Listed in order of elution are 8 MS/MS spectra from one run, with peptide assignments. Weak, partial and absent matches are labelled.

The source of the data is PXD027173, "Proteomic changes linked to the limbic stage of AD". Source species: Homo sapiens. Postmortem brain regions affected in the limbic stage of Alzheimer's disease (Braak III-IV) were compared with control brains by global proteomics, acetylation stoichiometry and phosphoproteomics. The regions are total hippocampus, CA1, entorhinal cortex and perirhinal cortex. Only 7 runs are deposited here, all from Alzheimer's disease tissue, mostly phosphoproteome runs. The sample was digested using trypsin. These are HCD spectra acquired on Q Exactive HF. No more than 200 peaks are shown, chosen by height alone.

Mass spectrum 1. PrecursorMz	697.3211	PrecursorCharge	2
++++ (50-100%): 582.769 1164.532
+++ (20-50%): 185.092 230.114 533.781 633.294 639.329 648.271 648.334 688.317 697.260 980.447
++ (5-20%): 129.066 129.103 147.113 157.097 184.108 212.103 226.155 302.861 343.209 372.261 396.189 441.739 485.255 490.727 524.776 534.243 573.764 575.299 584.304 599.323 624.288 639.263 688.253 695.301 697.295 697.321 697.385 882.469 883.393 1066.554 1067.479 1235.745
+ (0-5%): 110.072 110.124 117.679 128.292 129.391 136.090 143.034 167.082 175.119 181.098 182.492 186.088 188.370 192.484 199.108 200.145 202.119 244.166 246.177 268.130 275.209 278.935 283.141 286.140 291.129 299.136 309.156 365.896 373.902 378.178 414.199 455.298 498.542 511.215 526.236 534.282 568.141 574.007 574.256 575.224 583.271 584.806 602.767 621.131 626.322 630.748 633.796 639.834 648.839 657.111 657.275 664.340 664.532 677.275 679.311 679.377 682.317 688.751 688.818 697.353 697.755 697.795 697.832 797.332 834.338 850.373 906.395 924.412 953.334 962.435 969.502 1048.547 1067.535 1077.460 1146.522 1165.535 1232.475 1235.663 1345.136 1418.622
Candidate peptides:
1. GATPSPSNET[+79.9663]PKK	confident, 99%
Labelled peaks:
- b2, 129.066
- y1-H2O, 129.103
- y1, 147.113
- internal PS-CO, 157.097
- internal PS-H2O, 167.082
- internal TP-H2O, 181.098
- internal PS, 185.092
- internal TP, 199.108
- a3, 202.119
- b3-H2O, 212.103
- internal PK, 226.155
- b3, 230.114
- internal TPS-H2O, 268.130
- y2, 275.209
- internal TPS, 286.140
- internal PSN, 299.136
- b4-H2O, 309.156
- y3, 372.261
- b5-H2O, 396.189
- b5, 414.199
- y8-H3PO4^2, 441.739
- y4-H3PO4, 455.298
- y9-H3PO4^2, 485.255
- y8^2, 490.727
- y10-H3PO4^2, 533.781
- y9^2, 534.243
- y10-H3PO4^2 iso1, 534.282
- y10-H2O^2, 573.764
- y10-NH3^2, 574.256
- y10^2, 582.769
- y10^2 iso1, 583.271
- y11-H3PO4^2, 584.304
- y11-H3PO4^2 iso1, 584.806
- y11-H2O^2, 624.288
- y11^2, 633.294
- y11^2 iso1, 633.796
- parent-H3PO4^2, 648.334
- parent-H3PO4^2 iso1, 648.839
- y5, 682.317
- parent-H2O^2, 688.317
- parent-H2O^2 iso1, 688.818
- b8-NH3, 695.301
- parent^2, 697.321
- y8-H3PO4, 882.469
- y7, 883.393
- b10-H3PO4, 924.412
- y8-H2O, 962.435
- y9-H3PO4, 969.502
- y8, 980.447
- y10-H3PO4, 1066.554
- y9, 1067.479
- y10-H2O, 1146.522
- y10, 1164.532
- y10 iso1, 1165.535

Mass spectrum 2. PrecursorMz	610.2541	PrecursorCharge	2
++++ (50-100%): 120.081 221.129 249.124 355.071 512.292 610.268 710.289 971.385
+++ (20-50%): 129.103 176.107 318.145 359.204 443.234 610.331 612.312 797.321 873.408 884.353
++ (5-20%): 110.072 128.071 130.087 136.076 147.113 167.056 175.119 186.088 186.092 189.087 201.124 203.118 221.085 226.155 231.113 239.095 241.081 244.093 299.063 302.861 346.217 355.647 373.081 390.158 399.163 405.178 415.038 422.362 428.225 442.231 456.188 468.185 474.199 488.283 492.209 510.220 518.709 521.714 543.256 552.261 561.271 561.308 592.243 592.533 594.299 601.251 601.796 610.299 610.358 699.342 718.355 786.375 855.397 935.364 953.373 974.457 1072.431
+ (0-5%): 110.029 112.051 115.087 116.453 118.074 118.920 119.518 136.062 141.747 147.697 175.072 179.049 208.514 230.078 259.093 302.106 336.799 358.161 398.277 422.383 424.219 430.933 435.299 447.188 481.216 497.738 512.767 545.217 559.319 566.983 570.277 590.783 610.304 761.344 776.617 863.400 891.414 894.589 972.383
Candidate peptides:
1. FTSSSPSS[+79.9663]PSR	fairly confident, 95%
Labelled peaks:
- immonium F, 120.081
- internal SS, 175.072
- y1, 175.119
- internal TS, 189.087
- a2, 221.129
- b2-H2O, 231.113
- b2, 249.124
- b3-H2O, 318.145
- y6^2, 355.647
- y3, 359.204
- y7-H2O^2, 390.158
- y7^2, 399.163
- b4-H2O, 405.178
- y4-H3PO4, 428.225
- b5-H2O, 492.209
- b5, 510.220
- parent-H3PO4^2, 561.271
- parent-H2O^2, 601.251
- y6-H3PO4, 612.312
- y7-H3PO4, 699.342
- y6, 710.289
- y8-H3PO4, 786.375
- y7, 797.321
- y9-H3PO4, 873.408
- y8, 884.353
- y9-H2O, 953.373
- y9, 971.385
- y9 iso1, 972.383
- y10-H3PO4, 974.457
- y10, 1072.431

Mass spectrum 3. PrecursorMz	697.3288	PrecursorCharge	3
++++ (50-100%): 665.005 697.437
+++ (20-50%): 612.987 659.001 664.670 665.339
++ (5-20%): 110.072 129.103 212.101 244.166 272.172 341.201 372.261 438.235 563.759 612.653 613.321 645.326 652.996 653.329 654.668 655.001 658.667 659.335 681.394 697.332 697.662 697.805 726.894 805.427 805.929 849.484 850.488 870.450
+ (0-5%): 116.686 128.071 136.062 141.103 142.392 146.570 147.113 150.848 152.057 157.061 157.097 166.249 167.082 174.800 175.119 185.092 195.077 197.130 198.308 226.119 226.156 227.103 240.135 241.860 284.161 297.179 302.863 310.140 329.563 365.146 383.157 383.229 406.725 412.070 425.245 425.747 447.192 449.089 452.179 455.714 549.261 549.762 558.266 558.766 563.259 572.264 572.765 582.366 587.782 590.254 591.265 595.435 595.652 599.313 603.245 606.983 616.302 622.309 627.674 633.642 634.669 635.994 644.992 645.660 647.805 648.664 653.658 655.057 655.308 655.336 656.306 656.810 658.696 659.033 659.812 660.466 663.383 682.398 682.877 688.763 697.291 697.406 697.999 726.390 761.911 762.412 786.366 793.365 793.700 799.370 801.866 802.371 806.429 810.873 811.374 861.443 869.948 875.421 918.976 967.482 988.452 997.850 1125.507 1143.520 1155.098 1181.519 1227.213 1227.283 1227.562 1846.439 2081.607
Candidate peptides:
1. SS[+79.9663]PESASHQLHPAPPDKPK	leaning, 75%
2. S[+79.9663]SPESASHQLHPAPPDKPK	doubtful, 20%
The peaks do not settle the modification site.
Labelled peaks, assuming the first:
- immonium H, 110.072
- y1-H2O, 129.103
- y1, 147.113
- b2-H3PO4, 157.061
- y2-H2O, 226.156
- y2, 244.166
- y5-NH3^2, 284.161
- internal PPD, 310.140
- y6^2, 341.201
- y3, 372.261
- b4-H3PO4, 383.157
- y8^2, 425.245
- y8^2 iso1, 425.747
- internal PPDK, 438.235
- b9-H3PO4^2, 447.192
- b11-H3PO4^2, 572.264
- b11-H3PO4^2 iso1, 572.765
- y17^3, 612.653
- y6-H2O, 663.383
- parent-H3PO4^3, 664.670
- y6, 681.394
- y6 iso1, 682.398
- y12^2, 682.877
- parent^3, 697.332
- parent^3 iso1, 697.662
- parent^3 iso2, 697.999
- y13^2, 726.390
- y14^2, 761.911
- y14^2 iso1, 762.412
- y15^2, 805.427
- y15^2 iso1, 805.929
- y15^2 iso2, 806.429
- b16-H3PO4^2, 810.873
- b16-H3PO4^2 iso1, 811.374
- y8, 849.484
- y8 iso1, 850.488
- y16-NH3^2, 861.443
- y16^2, 869.948
- b11-H3PO4, 1143.520

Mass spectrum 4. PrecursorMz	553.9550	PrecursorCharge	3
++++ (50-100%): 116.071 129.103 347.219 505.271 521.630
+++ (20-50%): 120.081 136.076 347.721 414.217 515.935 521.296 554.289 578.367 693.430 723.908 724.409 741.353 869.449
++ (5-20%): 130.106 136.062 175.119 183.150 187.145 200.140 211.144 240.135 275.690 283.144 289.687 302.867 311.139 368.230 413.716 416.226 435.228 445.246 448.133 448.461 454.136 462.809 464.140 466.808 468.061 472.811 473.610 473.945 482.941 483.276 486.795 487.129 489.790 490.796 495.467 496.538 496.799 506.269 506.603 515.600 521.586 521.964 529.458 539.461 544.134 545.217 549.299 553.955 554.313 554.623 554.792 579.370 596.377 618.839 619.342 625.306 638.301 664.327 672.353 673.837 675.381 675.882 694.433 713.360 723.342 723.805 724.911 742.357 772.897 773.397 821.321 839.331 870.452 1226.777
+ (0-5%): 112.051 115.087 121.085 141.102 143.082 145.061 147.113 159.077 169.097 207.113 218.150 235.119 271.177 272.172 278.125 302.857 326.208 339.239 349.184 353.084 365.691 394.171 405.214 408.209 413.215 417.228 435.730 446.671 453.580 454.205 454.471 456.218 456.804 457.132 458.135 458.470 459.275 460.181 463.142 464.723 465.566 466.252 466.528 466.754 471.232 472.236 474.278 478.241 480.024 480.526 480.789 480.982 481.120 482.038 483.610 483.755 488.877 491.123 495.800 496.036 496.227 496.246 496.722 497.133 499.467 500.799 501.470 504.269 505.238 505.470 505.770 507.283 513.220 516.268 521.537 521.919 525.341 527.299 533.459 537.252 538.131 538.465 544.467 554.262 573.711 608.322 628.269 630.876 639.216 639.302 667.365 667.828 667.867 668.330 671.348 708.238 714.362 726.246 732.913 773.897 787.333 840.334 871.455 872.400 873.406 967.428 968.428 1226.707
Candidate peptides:
1. ADS[+79.9663]RESLKPAAKPLP	tentative, 55%
2. ADSRES[+79.9663]LKPAAKPLP	doubtful, 35%
The peaks do not settle the modification site.
Labelled peaks, assuming the first:
- y1, 116.071
- a2, 159.077
- y2-H2O, 211.144
- internal PAA, 240.135
- internal AAK, 271.177
- y3, 326.208
- internal LKP, 339.239
- y7^2, 347.219
- y7^2 iso1, 347.721
- internal KPAA, 368.230
- b8-H3PO4^2, 435.228
- b8-H3PO4^2 iso1, 435.730
- b9-H3PO4^2, 483.755
- parent-H3PO4^3, 521.296
- parent-H3PO4^3 iso1, 521.630
- parent-H3PO4^3 iso2, 521.964
- y5, 525.341
- parent^3, 553.955
- parent^3 iso1, 554.289
- parent^3 iso2, 554.623
- internal PAAKPL, 578.367
- internal PAAKPL iso1, 579.370
- y6, 596.377
- b12-H3PO4^2, 618.839
- b12-H3PO4^2 iso1, 619.342
- b6-H3PO4, 628.269
- b5, 639.216
- b13-H3PO4^2, 667.365
- b12^2, 667.828
- b13-H3PO4^2 iso1, 667.867
- b12^2 iso1, 668.330
- y7, 693.430
- y7 iso1, 694.433
- b6-H2O, 708.238
- b14-H3PO4^2, 723.908
- b14-H3PO4^2 iso1, 724.409
- b14-H3PO4^2 iso2, 724.911
- b6, 726.246
- b7-H3PO4, 741.353
- b7-H3PO4 iso1, 742.357
- b14^2, 772.897
- b14^2 iso1, 773.397
- b14^2 iso2, 773.897
- b7-H2O, 821.321
- b7, 839.331
- b7 iso1, 840.334
- b8-H3PO4, 869.449
- b8-H3PO4 iso1, 870.452
- b8-H3PO4 iso2, 871.455
- b8, 967.428
- b8 iso1, 968.428

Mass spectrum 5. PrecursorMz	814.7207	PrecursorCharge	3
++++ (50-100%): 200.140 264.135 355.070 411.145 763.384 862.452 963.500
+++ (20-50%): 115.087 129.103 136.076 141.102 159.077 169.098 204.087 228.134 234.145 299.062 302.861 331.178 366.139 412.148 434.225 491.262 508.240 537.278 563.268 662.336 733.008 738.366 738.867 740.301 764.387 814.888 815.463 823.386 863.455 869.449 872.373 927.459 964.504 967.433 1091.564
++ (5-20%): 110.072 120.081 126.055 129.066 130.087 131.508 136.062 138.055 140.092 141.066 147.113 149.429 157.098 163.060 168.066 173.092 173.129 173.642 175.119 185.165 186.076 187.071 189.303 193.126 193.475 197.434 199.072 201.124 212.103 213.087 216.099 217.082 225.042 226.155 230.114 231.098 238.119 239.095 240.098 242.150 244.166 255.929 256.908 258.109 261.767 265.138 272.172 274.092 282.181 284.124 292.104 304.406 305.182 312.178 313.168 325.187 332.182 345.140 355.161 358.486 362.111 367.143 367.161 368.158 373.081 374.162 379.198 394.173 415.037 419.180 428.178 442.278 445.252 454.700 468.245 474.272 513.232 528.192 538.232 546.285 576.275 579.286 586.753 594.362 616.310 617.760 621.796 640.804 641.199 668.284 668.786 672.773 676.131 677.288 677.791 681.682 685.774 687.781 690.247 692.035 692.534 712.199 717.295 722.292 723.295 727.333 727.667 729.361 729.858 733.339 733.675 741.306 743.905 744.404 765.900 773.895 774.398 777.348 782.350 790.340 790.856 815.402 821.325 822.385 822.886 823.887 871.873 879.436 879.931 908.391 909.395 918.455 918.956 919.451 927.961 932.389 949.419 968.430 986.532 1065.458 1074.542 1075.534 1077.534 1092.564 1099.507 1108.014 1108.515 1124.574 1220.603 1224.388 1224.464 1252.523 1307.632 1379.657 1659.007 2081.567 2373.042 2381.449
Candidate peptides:
1. NLPPS[+79.9663]PPPSPASEQTVTVEEASK	fairly confident, 95%
Labelled peaks:
- y1-H2O, 129.103
- y1-NH3, 130.087
- y1, 147.113
- a2, 200.140
- b2, 228.134
- y2, 234.145
- y3, 305.182
- b3, 325.187
- internal SEQ, 345.140
- internal PPS[+79.9663], 362.111
- internal PPPS, 379.198
- y4, 434.225
- b5-H3PO4, 491.262
- internal PASEQ, 513.232
- y10-H2O^2, 537.278
- y10^2, 546.285
- y5, 563.268
- y6, 662.336
- b6-H2O, 668.284
- y14-H2O^2, 729.361
- y14-H2O^2 iso1, 729.858
- y14^2, 738.366
- y14^2 iso1, 738.867
- y7, 763.384
- y7 iso1, 764.387
- y8, 862.452
- y8 iso1, 863.455
- b9-H3PO4, 869.449
- y18-H2O^2, 918.455
- y18-H2O^2 iso1, 918.956
- y18-H2O^2 iso2, 919.451
- y18^2, 927.459
- y18^2 iso1, 927.961
- b9-H2O, 949.419
- y9, 963.500
- y9 iso1, 964.504
- b9, 967.433
- b9 iso1, 968.430
- y10-NH3, 1074.542
- y10, 1091.564
- y10 iso1, 1092.564
- y21-NH3^2, 1099.507
- y21^2, 1108.014
- y21^2 iso1, 1108.515
- b12-H3PO4, 1124.574
- y11, 1220.603
- y12, 1307.632

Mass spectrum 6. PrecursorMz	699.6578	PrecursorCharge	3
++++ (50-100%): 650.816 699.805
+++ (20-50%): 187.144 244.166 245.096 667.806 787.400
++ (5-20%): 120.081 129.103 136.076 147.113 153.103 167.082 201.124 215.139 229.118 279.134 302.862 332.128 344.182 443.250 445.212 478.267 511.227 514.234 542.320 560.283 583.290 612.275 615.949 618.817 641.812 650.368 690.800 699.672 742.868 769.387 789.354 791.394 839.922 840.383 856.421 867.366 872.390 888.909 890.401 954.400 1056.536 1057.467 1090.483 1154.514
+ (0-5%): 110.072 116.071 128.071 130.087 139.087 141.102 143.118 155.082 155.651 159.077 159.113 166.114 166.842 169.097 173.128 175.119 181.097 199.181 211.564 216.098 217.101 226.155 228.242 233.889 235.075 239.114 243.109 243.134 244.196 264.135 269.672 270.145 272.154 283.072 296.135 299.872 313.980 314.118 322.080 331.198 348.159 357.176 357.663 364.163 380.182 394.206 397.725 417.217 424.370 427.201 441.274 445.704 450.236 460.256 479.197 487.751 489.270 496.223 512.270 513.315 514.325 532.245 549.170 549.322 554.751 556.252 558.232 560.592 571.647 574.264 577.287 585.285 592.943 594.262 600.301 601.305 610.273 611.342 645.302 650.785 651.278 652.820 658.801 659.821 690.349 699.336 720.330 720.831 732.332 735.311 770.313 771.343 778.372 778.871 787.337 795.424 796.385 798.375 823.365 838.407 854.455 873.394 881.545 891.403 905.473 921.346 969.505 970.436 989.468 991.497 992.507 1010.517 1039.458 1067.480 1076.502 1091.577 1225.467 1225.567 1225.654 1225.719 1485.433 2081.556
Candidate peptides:
1. TLEVVS[+79.9663]PSQSVTGSAGHTPY	fairly confident, 85%
2. TLEVVSPS[+79.9663]QSVTGSAGHTPY	doubtful, 10%
The peaks do not settle the modification site.
Labelled peaks, assuming the first:
- immonium H, 110.072
- immonium Y, 136.076
- a2, 187.144
- b2, 215.139
- y2, 279.134
- b3, 344.182
- y7-H2O^2, 357.663
- y3, 380.182
- b4, 443.250
- y9^2, 445.704
- a5, 514.325
- b5, 542.320
- y5-H2O, 556.252
- y5, 574.264
- b6-H3PO4, 611.342
- y6, 645.302
- y7, 732.332
- y8-H2O, 771.343
- y16-H3PO4^2, 778.871
- y8, 789.354
- b8-H3PO4, 795.424
- y9-H2O, 872.390
- y9-H2O iso1, 873.394
- y9, 890.401
- y9 iso1, 891.403
- y10, 989.468
- b10-H3PO4, 1010.517
- y11, 1076.502
- b10-H2O, 1090.483

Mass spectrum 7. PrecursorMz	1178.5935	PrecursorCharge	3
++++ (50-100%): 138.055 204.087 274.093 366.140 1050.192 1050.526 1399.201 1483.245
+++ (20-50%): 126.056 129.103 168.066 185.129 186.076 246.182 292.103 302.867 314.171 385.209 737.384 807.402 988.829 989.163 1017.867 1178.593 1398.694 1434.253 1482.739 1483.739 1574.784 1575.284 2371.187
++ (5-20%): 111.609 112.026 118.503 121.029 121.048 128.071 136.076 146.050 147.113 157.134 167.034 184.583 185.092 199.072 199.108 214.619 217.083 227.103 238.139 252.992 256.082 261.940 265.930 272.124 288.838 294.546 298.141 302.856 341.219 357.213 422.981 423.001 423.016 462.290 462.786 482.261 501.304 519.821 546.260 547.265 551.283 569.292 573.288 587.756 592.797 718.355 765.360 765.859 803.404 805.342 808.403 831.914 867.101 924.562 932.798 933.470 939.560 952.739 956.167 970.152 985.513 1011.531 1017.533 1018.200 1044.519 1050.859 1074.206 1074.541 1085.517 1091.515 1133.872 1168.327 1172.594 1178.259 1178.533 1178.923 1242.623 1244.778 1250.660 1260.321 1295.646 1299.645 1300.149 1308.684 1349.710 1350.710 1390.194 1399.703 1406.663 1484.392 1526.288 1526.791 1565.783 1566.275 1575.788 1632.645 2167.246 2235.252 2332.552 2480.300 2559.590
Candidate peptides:
1. LAEAPSPAPTPSPTPVEDLGPQTSTS[+79.9663]PGRLPLSGK isolated at M+1	tentative, 50%
2. LAEAPSPAPTPSPTPVEDLGPQTS[+79.9663]TSPGRLPLSGK isolated at M+1	doubtful, 20%
3. LAEAPSPAPTPSPTPVEDLGPQTST[+79.9663]SPGRLPLSGK isolated at M+1	doubtful, 10%
4. LAEAPSPAPTPSPTPVEDLGPQT[+79.9663]STSPGRLPLSGK isolated at M+1	doubtful, 5%
The peaks do not settle the modification site.
Labelled peaks, assuming the first:
- y1-H2O, 129.103
- y1, 147.113
- a2, 157.134
- b2, 185.129
- internal AEA, 272.124
- internal EAP, 298.141
- b3, 314.171
- a4, 357.213
- b4, 385.209
- y9^2, 462.786
- b5, 482.261
- y5, 501.304
- b6-H2O, 551.283
- b6, 569.292
- b8, 737.384
- y15^2, 803.404
- y16^2, 831.914
- y9, 924.562
- parent^3, 1178.259
- parent^3 iso1, 1178.593
- parent^3 iso2, 1178.923
- y25-H3PO4^2, 1250.660
- y25^2, 1299.645
- y25^2 iso1, 1300.149
- y27-H3PO4^2, 1349.710
- y27-NH3^2, 1390.194
- y27^2, 1398.694
- y27^2 iso1, 1399.201
- y27^2 iso2, 1399.703
- y29^2, 1482.739
- y29^2 iso1, 1483.245
- y29^2 iso2, 1483.739
- y31-H2O^2, 1565.783
- y31-H2O^2 iso1, 1566.275
- y31^2, 1574.784
- y31^2 iso1, 1575.284
- y31^2 iso2, 1575.788

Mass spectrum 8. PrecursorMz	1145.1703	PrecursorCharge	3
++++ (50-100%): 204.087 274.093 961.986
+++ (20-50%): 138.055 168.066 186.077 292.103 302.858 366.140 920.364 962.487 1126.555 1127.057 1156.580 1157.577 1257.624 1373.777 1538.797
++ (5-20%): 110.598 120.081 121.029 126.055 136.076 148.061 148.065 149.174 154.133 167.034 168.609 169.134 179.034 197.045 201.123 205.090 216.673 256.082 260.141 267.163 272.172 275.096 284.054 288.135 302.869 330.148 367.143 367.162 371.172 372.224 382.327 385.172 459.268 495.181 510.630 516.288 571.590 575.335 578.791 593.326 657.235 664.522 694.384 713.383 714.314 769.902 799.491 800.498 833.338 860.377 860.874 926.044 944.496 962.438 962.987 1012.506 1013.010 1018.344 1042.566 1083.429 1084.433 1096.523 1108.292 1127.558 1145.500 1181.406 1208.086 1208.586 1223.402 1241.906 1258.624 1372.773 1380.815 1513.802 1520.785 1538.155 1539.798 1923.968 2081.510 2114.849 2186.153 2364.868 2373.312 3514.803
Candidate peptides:
1. S[+79.9663]DSYQEDIYPMTPGTEPALTPDEWLGGINR isolated at M+1	leaning, 65%
2. SDS[+79.9663]YQEDIYPMTPGTEPALTPDEWLGGINR isolated at M+1	doubtful, 25%
The peaks do not settle the modification site.
Labelled peaks, assuming the first:
- immonium Y, 136.076
- internal PMT, 330.148
- internal PGTE, 385.172
- y4, 459.268
- y5, 516.288
- y10^2, 578.791
- y14^2, 769.902
- b8-H3PO4, 920.364
- y8, 944.496
- y18^2, 961.986
- y18^2 iso1, 962.487
- y18^2 iso2, 962.987
- y19^2, 1012.506
- y19^2 iso1, 1013.010
- b8, 1018.344
- b9-H3PO4, 1083.429
- b9-H3PO4 iso1, 1084.433
- y21^2, 1126.555
- y21^2 iso1, 1127.057
- y21^2 iso2, 1127.558
- y10, 1156.580
- y10 iso1, 1157.577
- b9, 1181.406
- y22^2, 1208.086
- y22^2 iso1, 1208.586
- y11, 1257.624
- y11 iso1, 1258.624
- y14-H2O, 1520.785
- y14, 1538.797
- y14 iso1, 1539.798